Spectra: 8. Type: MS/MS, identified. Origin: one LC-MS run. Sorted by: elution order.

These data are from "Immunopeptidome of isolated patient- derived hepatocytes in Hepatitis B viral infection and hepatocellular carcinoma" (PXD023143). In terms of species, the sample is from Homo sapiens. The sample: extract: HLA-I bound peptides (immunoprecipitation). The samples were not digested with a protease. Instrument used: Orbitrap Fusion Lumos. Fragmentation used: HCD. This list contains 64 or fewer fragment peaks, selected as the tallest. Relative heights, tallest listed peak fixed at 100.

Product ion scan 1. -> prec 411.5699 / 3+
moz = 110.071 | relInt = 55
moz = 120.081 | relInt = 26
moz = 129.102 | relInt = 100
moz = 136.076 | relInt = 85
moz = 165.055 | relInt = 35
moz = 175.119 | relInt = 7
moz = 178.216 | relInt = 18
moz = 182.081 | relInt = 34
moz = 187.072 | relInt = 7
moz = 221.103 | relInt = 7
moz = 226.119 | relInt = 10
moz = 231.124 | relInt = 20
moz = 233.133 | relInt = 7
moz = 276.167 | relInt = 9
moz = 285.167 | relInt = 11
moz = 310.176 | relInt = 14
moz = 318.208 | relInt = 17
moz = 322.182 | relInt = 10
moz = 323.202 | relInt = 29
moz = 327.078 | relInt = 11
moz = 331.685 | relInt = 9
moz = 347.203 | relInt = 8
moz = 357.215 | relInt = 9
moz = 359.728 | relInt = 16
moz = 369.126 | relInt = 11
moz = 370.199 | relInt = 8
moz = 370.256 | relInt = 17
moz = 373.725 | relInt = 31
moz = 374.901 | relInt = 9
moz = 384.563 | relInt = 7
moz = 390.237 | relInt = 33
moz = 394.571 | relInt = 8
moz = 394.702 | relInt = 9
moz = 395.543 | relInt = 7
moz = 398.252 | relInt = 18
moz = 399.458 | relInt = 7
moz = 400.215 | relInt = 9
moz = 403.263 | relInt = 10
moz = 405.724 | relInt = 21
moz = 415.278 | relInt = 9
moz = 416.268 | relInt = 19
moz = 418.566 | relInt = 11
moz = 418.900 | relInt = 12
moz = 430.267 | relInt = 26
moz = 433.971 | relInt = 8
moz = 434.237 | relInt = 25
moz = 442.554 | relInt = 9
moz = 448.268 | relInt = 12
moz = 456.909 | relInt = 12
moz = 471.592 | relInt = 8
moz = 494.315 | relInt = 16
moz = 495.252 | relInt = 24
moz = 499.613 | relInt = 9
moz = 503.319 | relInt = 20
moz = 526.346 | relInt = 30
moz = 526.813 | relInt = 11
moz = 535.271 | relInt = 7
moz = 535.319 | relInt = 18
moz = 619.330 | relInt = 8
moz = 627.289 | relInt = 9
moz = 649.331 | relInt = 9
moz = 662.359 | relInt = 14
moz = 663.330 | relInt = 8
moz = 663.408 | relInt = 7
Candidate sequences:
* RQIKHM[+15.9949]IKY - very strong, 99%
Precursor mass error: +1.6 ppm
Cleavages seen: 7 of 8
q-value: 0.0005
Measured neutral mass: 1231.688 Da
What each peak is: 110.071 [imm(H)], 136.076 [imm(Y)], 182.081 [y1], 285.167 [b2], 310.176 [y2], 323.202 [b5-H2O^2], 370.256 [a3], 390.237 [precursor-CH4SO^3], 398.252 [b3], 405.724 [b6^2], 526.346 [b4], 663.408 [b5]

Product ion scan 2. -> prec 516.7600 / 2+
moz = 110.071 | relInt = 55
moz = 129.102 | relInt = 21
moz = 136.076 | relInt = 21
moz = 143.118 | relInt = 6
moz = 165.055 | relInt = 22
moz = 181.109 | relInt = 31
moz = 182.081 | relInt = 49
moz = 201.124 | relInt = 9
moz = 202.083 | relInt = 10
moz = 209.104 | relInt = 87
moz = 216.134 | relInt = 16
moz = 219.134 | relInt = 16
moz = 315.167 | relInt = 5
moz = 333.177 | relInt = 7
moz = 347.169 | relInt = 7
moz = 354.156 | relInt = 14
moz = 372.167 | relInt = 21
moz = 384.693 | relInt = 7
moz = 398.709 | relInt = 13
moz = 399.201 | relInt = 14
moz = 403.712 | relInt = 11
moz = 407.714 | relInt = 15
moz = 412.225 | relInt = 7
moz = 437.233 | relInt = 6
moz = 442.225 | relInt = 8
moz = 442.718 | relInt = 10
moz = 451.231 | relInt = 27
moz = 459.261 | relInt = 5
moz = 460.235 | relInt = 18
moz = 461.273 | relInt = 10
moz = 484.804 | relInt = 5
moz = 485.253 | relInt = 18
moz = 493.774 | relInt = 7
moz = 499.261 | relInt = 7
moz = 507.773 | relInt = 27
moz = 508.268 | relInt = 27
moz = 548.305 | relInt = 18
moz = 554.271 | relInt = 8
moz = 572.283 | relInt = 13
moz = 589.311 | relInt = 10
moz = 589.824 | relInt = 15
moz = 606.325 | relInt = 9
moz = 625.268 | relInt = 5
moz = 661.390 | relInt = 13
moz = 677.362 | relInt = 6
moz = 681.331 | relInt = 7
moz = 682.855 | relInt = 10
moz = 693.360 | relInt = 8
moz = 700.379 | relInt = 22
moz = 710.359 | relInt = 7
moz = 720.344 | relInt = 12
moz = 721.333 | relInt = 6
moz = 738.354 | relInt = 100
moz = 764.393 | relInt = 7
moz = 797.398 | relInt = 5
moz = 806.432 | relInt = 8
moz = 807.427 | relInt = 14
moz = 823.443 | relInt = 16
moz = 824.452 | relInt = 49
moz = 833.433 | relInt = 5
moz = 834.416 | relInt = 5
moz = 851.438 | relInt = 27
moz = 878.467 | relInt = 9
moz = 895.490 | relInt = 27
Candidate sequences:
* ITHGGTNGIY - strong, 90%
Precursor mass error: +1.8 ppm
Cleavages seen: 3 of 9
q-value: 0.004
Measured neutral mass: 1031.505 Da
What each peak is: 110.071 [imm(H)], 136.076 [imm(Y)], 182.081 [y1], 681.331 [b7], 710.359 [a8], 720.344 [b8-H2O], 721.333 [b8-NH3], 738.354 [b8], 823.443 [a9], 833.433 [b9-H2O], 834.416 [b9-NH3], 851.438 [b9]

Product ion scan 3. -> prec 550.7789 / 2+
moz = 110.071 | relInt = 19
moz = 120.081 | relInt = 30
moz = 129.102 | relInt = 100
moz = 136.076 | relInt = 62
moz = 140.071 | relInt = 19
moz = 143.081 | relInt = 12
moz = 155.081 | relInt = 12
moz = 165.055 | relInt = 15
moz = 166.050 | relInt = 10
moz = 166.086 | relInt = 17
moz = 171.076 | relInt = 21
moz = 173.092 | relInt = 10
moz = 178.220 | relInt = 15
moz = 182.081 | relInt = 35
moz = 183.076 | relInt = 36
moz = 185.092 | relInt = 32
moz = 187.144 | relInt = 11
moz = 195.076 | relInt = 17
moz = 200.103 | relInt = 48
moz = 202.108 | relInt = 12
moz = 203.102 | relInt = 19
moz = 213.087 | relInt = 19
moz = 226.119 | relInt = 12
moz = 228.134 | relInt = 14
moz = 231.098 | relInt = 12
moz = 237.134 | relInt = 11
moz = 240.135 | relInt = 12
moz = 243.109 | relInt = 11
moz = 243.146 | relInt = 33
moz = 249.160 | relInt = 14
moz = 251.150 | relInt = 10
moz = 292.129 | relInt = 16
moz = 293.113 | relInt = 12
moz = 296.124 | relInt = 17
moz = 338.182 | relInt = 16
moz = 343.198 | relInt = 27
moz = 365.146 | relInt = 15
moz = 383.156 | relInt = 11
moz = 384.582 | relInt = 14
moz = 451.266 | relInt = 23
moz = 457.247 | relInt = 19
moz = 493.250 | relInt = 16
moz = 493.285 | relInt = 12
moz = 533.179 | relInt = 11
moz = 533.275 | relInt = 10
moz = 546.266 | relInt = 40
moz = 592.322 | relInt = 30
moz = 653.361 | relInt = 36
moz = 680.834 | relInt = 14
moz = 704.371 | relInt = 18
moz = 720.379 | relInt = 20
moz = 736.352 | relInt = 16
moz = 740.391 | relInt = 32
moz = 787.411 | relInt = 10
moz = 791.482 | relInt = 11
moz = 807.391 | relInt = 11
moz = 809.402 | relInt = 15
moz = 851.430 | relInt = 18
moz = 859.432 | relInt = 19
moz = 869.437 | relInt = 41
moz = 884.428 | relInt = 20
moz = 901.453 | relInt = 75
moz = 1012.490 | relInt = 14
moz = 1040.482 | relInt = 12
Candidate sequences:
* AQNQIHVQY - very strong, 99%
Precursor mass error: +2.0 ppm
Cleavages seen: 4 of 8
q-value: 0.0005
Measured neutral mass: 1099.543 Da
What each peak is: 110.071 [imm(H)], 136.076 [imm(Y)], 182.081 [y1], 183.076 [b2-NH3], 200.103 [b2], 292.129 [y2-H2O], 293.113 [y2-NH3], 493.250 [internal NQIH], 546.266 [y4], 787.411 [y6], 884.428 [y7-NH3], 901.453 [y7], 1012.490 [y8-NH3]

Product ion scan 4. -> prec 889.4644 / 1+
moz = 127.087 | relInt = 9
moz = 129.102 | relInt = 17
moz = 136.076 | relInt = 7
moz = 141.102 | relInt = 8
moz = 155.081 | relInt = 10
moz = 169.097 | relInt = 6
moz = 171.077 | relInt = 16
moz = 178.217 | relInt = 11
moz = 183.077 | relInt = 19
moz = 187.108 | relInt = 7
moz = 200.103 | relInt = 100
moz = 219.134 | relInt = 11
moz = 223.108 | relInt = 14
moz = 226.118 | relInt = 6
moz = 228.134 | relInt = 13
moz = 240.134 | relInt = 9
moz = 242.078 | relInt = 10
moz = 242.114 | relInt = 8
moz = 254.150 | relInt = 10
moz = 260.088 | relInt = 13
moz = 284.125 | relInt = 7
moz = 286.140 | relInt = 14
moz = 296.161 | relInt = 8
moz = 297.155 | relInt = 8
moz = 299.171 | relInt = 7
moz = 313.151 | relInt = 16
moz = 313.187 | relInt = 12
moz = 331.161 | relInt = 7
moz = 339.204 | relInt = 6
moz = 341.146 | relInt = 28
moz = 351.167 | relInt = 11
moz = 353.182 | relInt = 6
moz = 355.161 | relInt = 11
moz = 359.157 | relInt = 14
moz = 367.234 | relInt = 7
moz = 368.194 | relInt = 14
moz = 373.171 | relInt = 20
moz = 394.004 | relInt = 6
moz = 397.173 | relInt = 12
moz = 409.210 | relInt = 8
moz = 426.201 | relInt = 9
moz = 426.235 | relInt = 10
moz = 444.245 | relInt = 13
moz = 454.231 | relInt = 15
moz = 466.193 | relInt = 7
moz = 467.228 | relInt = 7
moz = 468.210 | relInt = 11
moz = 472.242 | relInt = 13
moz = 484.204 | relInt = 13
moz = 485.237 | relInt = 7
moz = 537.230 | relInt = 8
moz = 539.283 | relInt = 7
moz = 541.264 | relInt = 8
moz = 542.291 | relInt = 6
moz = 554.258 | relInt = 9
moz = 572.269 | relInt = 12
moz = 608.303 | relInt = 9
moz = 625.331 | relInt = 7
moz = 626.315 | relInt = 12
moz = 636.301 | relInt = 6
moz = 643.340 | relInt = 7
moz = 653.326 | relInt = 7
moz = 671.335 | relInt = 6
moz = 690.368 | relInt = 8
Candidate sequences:
* AQIGDSVSL - very strong, 99%
Precursor mass error: +2.1 ppm
Cleavages seen: 5 of 8
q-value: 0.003
Measured neutral mass: 888.457 Da
What each peak is: 200.103 [b2], 219.134 [y2], 242.078 [internal GDS-H2O], 260.088 [internal GDS], 286.140 [internal IGD], 299.171 [internal QIG], 313.187 [b3], 353.182 [b4-NH3], 359.157 [internal GDSV], 373.171 [internal IGDS], 467.228 [b5-H2O], 468.210 [b5-NH3], 485.237 [b5], 554.258 [b6-H2O], 572.269 [b6], 643.340 [a7], 653.326 [b7-H2O], 671.335 [b7], 690.368 [y7]

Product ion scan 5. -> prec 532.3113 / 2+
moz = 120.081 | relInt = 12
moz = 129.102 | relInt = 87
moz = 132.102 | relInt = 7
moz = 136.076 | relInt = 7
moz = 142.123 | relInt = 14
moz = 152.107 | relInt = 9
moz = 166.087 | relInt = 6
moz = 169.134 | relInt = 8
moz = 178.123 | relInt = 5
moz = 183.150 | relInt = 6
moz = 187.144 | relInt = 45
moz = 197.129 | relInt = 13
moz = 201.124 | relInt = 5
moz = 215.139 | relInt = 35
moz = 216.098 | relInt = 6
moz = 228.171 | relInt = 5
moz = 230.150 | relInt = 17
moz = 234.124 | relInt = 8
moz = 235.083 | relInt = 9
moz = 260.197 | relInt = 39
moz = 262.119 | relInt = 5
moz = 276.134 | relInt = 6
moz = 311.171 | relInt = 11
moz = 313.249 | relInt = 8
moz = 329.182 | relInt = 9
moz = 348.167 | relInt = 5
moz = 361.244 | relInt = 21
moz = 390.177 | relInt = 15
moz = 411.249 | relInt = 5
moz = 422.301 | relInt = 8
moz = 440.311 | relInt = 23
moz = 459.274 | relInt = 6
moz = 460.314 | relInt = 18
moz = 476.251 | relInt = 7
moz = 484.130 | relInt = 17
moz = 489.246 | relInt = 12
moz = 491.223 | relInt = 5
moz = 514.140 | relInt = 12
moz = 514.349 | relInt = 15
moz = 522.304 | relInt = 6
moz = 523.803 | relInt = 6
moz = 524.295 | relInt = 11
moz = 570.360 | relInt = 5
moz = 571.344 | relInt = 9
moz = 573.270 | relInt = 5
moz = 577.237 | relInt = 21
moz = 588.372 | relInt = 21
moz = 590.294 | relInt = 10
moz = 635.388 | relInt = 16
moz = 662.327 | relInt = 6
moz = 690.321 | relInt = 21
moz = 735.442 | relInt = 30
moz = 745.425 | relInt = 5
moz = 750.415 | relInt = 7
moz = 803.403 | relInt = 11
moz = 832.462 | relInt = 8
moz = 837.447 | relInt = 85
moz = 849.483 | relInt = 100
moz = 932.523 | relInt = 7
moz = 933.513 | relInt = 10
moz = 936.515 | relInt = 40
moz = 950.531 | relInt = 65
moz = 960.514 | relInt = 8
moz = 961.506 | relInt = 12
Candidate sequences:
* LTNFQVTKL - very strong, 99%
Precursor mass error: +0.7 ppm
Cleavages seen: 8 of 8
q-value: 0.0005
Measured neutral mass: 1062.608 Da
What each peak is: 120.081 [imm(F)], 132.102 [y1], 187.144 [a2], 197.129 [b2-H2O], 201.124 [internal VT], 215.139 [b2], 216.098 [internal TN], 230.150 [internal TK], 234.124 [internal NF-CO], 260.197 [y2], 262.119 [internal NF], 276.134 [internal FQ], 311.171 [b3-H2O], 329.182 [b3], 361.244 [y3], 390.177 [internal NFQ], 460.314 [y4], 476.251 [b4], 489.246 [internal NFQV], 491.223 [internal TNFQ], 523.803 [precursor-NH3^2], 570.360 [y5-H2O], 571.344 [y5-NH3], 588.372 [y5], 735.442 [y6], 832.462 [y7-NH3], 849.483 [y7], 932.523 [b8], 933.513 [y8-NH3], 950.531 [y8]
Likely also present: KVSDLISRF (2+), giving 166.087 [y1], 228.171 [b2], 522.304 [y4], 635.388 [y5], 750.415 [y6], 837.447 [y7], 936.515 [y8]

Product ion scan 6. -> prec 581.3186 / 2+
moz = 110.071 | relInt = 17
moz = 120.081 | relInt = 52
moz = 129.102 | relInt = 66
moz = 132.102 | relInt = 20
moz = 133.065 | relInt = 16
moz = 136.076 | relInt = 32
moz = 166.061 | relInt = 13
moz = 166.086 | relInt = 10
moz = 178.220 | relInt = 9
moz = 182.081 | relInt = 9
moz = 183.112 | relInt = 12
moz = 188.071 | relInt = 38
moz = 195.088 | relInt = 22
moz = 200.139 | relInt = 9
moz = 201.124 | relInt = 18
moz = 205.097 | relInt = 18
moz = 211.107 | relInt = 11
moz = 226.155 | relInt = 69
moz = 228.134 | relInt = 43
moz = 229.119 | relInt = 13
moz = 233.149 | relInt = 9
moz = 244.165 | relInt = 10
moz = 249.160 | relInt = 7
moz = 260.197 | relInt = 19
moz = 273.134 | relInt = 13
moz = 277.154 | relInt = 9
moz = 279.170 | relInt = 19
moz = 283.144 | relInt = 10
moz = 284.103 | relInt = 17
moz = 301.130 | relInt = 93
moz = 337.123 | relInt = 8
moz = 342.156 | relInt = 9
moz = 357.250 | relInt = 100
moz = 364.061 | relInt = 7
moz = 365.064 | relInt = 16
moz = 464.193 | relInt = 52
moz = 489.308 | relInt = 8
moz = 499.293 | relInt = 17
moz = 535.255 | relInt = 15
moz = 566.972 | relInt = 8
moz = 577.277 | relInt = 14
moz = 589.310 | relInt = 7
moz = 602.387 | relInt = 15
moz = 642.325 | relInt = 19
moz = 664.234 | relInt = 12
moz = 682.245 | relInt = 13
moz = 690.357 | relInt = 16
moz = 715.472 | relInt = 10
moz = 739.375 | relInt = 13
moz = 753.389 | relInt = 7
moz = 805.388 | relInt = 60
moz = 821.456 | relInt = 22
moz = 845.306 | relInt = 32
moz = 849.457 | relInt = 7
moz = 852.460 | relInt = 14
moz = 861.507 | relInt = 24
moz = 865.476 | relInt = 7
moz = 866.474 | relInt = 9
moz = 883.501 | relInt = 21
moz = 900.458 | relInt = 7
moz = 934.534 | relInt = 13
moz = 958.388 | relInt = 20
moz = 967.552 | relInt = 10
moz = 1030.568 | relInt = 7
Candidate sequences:
* YHYLLDPKI - very strong, 99%
Precursor mass error: -0.3 ppm
Cleavages seen: 7 of 8
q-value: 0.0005
Measured neutral mass: 1160.623 Da
What each peak is: 110.071 [imm(H)], 132.102 [y1], 136.076 [imm(Y)], 260.197 [y2], 273.134 [a2], 301.130 [b2], 357.250 [y3], 464.193 [b3], 577.277 [b4], 690.357 [b5], 805.388 [b6], 861.507 [y7]

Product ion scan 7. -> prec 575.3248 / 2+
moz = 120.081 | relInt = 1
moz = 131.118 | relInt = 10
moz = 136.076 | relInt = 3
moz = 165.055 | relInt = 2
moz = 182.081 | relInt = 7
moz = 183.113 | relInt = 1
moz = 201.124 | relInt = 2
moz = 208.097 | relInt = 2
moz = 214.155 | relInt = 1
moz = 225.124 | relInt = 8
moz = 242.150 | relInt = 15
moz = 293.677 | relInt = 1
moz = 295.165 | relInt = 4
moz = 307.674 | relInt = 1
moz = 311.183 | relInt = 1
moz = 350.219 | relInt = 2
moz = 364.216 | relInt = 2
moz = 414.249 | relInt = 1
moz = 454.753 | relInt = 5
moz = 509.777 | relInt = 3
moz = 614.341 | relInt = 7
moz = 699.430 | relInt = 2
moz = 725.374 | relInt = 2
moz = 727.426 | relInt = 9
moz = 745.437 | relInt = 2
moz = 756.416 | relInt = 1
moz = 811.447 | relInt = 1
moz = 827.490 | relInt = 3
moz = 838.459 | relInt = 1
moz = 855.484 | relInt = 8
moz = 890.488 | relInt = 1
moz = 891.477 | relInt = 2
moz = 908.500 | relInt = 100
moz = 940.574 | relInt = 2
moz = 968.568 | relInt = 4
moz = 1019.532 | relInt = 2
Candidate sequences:
* IQPGRGFVLY - very strong, 99%
Precursor mass error: +0.7 ppm
Cleavages seen: 5 of 9
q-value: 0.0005
Measured neutral mass: 1148.635 Da
What each peak is: 120.081 [imm(F)], 136.076 [imm(Y)], 182.081 [y1], 214.155 [a2], 225.124 [b2-NH3], 242.150 [b2], 295.165 [y2], 311.183 [internal PGR], 454.753 [y8^2], 614.341 [internal PGRGFV], 756.416 [b7], 811.447 [y7], 827.490 [a8], 838.459 [b8-NH3], 855.484 [b8], 891.477 [y8-NH3], 908.500 [y8], 940.574 [a9], 968.568 [b9], 1019.532 [y9-NH3]

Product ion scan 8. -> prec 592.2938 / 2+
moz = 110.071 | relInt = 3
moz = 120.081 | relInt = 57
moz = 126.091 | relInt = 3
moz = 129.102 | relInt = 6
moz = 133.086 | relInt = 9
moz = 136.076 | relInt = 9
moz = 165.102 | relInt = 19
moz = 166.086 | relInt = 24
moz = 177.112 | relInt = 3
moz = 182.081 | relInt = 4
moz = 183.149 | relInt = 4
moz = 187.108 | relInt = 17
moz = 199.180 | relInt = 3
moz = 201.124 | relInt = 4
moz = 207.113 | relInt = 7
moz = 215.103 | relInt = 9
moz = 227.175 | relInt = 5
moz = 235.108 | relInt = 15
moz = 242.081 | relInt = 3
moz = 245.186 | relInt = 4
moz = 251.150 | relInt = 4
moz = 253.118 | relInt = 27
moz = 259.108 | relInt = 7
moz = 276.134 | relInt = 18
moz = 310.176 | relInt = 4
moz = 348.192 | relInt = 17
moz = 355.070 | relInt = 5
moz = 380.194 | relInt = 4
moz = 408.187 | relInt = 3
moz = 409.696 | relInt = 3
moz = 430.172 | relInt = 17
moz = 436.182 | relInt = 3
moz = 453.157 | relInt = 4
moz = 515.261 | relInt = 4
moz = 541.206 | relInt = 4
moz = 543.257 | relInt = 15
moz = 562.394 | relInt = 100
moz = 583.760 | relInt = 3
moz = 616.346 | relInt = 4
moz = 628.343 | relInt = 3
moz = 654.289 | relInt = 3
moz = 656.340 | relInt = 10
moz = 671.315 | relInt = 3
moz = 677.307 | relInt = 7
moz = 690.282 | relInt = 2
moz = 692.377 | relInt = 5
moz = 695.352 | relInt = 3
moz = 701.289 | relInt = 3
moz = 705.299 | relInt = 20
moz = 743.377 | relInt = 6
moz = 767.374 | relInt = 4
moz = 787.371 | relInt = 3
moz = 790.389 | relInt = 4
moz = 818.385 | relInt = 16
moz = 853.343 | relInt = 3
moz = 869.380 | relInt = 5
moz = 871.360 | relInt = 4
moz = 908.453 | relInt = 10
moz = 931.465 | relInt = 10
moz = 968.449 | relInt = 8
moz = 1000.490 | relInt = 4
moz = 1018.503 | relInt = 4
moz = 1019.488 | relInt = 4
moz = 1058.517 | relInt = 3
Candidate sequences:
* FQYEHILSF - very strong, 99%
Precursor mass error: +1.8 ppm
Cleavages seen: 6 of 8
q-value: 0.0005
Measured neutral mass: 1182.573 Da
What each peak is: 110.071 [imm(H)], 120.081 [imm(F)], 136.076 [imm(Y)], 166.086 [y1], 199.180 [internal IL-CO], 201.124 [internal LS], 227.175 [internal IL], 235.108 [y2-H2O], 251.150 [internal HI], 253.118 [y2], 259.108 [b2-NH3], 276.134 [b2], 348.192 [y3-H2O], 380.194 [internal EHI], 409.696 [b6^2], 430.172 [internal YEH], 543.257 [internal YEHI], 616.346 [y5], 677.307 [a5], 705.299 [b5], 790.389 [a6], 818.385 [b6], 908.453 [y7], 931.465 [b7], 1000.490 [b8-H2O], 1018.503 [b8], 1019.488 [y8-NH3]